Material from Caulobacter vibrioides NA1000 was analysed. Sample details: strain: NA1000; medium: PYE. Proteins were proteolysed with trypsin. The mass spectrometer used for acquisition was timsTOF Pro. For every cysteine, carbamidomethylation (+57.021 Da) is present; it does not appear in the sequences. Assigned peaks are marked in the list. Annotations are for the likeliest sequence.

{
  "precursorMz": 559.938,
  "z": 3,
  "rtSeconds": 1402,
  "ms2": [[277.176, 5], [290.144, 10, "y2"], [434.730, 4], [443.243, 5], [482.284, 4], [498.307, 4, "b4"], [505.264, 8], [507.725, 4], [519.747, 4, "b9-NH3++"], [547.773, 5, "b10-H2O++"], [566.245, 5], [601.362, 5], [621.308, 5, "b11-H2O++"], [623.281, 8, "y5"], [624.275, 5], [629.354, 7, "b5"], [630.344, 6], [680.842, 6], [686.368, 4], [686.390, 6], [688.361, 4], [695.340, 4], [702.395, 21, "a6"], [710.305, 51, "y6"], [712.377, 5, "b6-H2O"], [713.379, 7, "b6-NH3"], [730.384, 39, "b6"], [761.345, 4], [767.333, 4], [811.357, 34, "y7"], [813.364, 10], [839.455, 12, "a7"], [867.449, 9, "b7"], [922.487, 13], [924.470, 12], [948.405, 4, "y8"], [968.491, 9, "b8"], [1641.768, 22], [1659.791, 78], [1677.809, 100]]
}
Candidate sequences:
1. LRDLMTHTSGFEDR	99%
Formula: C70H112N22O24S
Matched intensity: 43%
Bonds covered: 7 of 13
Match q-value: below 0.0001
Source protein: Penicillin-binding protein (CCNA_02190, A0A0H3CA22)
Organism: Caulobacter vibrioides
Order taken from the database: L1-L4, G10-E12, D13-R14